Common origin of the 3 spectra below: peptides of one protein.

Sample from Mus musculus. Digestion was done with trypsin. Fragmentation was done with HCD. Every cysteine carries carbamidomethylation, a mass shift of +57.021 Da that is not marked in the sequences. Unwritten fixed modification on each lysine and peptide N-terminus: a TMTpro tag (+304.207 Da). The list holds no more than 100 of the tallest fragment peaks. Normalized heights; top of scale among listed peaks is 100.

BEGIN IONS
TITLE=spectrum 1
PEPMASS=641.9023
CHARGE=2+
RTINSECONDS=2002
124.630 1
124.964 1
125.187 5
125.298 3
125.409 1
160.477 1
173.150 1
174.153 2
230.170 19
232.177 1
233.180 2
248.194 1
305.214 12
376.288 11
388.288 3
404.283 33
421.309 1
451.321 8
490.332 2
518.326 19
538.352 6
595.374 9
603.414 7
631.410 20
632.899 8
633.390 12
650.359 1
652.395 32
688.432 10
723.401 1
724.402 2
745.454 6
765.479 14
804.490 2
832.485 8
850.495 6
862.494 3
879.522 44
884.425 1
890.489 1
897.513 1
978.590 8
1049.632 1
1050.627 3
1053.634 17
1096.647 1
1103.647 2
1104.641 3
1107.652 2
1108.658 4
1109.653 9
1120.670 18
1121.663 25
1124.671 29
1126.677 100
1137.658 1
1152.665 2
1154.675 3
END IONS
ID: VNLGGSK, probability 0.99
Fragment annotation: 879.522 [y6] | 404.283 [b1] | 652.395 [y4] | 631.410 [b3] | 518.326 [b2] | 765.479 [y5] | 305.214 [cleaved tag] | 633.390 [parent-NH3++] | 376.288 [a1] | 688.432 [b4] | 595.374 [y3] | 451.321 [y1] | 832.485 [b6] | 632.899 [parent-H2O++] | 603.414 [a3] | 538.352 [y2] | 745.454 [b5] | 862.494 [y6-NH3] | 804.490 [a6] | 490.332 [a2]

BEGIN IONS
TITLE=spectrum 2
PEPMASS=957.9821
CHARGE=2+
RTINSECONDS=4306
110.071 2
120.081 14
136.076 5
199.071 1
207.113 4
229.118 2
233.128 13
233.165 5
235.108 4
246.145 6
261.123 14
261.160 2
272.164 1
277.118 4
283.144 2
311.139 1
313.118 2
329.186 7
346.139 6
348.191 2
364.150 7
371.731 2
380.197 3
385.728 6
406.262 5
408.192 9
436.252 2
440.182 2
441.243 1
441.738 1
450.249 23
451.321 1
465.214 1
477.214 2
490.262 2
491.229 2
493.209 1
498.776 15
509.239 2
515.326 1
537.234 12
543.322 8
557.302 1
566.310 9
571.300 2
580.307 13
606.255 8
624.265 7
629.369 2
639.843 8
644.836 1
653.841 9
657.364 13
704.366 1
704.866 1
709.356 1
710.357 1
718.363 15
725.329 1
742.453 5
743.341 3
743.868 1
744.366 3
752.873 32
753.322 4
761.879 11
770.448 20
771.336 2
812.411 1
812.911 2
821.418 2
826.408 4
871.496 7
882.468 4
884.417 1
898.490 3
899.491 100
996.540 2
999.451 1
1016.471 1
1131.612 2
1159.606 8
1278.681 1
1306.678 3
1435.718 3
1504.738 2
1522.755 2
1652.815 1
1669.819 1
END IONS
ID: THNLEPYFESFIN, probability 0.99
Fragment annotation: 899.491 [b5] | 752.873 [b10-H2O++] | 770.448 [b4] | 718.363 [b9++] | 498.776 [b6++] | 261.123 [int PY] | 120.081 [F immonium] | 580.307 [b7++] | 657.364 [b3] | 233.128 [int PY-CO] | 537.234 [int EPYF] | 761.879 [b10++] | 653.841 [b8++] | 408.192 [int PYF] | 543.322 [b2] | 1159.606 [b7] | 871.496 [a5] | 624.265 [int PYFES] | 364.150 [int FES] | 246.145 [y2] | 346.139 [int FES-H2O] | 233.165 [int FI-CO] | 406.262 [b1] | 742.453 [a4] | 136.076 [Y immonium] | 235.108 [int SF] | 277.118 [int FE] | 882.468 [b5-NH3] | 207.113 [int SF-CO] | 826.408 [b11-H2O++] | 1435.718 [b9] | 1306.678 [b8] | 490.262 [b6-NH3++] | 261.160 [int FI] | 1131.612 [a7] | 771.336 [int PYFESF] | 1504.738 [b10-H2O] | 283.144 [int YF-CO] | 229.118 [y2-NH3] | 996.540 [b6] | 571.300 [b7-H2O++] | 1522.755 [b10] | 348.191 [int SFI] | 110.071 [H immonium] | 629.369 [a3] | 440.182 [int YFE] | 311.139 [int YF] | 1278.681 [a8] | 1669.819 [b11] | 515.326 [a2] | 1016.471 [y8] | 644.836 [b8-H2O++] | 709.356 [b9-H2O++] | 999.451 [y8-NH3]

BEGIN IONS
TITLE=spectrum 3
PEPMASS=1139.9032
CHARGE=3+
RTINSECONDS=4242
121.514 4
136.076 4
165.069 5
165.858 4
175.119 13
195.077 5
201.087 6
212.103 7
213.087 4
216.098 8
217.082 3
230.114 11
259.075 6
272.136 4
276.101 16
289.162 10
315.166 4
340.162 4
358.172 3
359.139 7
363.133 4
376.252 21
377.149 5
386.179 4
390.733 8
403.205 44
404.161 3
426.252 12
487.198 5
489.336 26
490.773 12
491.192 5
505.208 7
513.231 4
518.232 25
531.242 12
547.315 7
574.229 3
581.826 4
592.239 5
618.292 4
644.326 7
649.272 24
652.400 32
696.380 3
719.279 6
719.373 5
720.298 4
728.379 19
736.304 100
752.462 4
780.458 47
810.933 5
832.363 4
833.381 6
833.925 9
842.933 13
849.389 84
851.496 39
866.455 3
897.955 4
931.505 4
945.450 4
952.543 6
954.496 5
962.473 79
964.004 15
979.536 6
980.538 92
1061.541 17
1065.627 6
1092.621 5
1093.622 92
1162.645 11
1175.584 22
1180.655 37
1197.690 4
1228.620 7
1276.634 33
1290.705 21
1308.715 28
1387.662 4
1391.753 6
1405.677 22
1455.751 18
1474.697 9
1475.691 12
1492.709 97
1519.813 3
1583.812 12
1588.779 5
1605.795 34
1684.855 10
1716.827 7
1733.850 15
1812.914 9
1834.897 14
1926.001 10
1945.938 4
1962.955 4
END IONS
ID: ALYQAELSQM[+15.9949]QTQISETNVILSMDNNR, probability 0.99
Fragment annotation: 736.304 [y6] | 1492.709 [y13] | 1093.622 [b7] | 980.538 [b6] | 849.389 [y7] | 962.473 [y8] | 780.458 [b4] | 403.205 [y3] | 851.496 [b5] | 1180.655 [b8] | 1605.795 [y14] | 1276.634 [y11] | 652.400 [b3] | 1308.715 [b9] | 489.336 [b2] | 518.232 [y4] | 649.272 [y5] | 1175.584 [y10] | 1405.677 [y12] | 1290.705 [b9-H2O] | 376.252 [b1] | 1455.751 [b10] | 1061.541 [y9] | 276.101 [int QM[+15.9949]] | 1733.850 [y15] | 1834.897 [y16] | 175.119 [y1] | 1583.812 [b11] | 1475.691 [y13-NH3] | 230.114 [int QT] | 1162.645 [b8-H2O] | 1926.001 [b14] | 289.162 [y2] | 1684.855 [b12] | 1812.914 [b13] | 1474.697 [y13-H2O] | 216.098 [int SQ] | 212.103 [int QT-H2O] | 1716.827 [y15-NH3] | 359.139 [int M[+15.9949]QT-H2O] | 505.208 [int QM[+15.9949]QT] | 1065.627 [a7] | 719.279 [y6-NH3] | 201.087 [int AE] | 1391.753 [b10-CH4SO] | 952.543 [a6] | 491.192 [int SQM[+15.9949]Q] | 377.149 [int M[+15.9949]QT] | 1588.779 [y14-NH3] | 1962.955 [y17] | 363.133 [int SQM[+15.9949]] | 945.450 [y8-NH3] | 832.363 [y7-NH3] | 1945.938 [y17-NH3] | 386.179 [y3-NH3] | 315.166 [int TNV] | 272.136 [y2-NH3] | 340.162 [int QTQ-H2O] | 1387.662 [y12-H2O] | 752.462 [a4] | 136.076 [Y immonium] | 404.161 [int QM[+15.9949]Q] | 1519.813 [b11-CH4SO] | 358.172 [int QTQ] | 217.082 [int SE]

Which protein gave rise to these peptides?
Keratin, type II cytoskeletal 1 (KRT1, P04264, Homo sapiens).

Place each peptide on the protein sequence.
VNLGGSK (68-74), THNLEPYFESFIN (224-236), ALYQAELSQMQTQISETNVILSMDNNR (317-343).

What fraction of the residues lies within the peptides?
A total of 47 of 644 residues (7%).